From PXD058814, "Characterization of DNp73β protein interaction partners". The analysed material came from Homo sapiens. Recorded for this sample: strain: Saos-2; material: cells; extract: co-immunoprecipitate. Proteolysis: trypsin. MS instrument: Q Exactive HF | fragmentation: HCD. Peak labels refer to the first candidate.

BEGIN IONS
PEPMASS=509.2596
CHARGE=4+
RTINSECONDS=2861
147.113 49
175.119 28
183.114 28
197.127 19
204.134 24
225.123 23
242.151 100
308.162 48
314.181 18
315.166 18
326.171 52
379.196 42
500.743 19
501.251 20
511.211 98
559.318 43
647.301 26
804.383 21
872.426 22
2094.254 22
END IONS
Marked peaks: y1 = 147.11, y2 = 204.13, y5 = 559.32, b2 = 242.15, y3-18 = 314.18, y3-17 = 315.17, b2-17 = 225.12
Call: LQIASDENYKDPTNLQGK
Match confidence: weak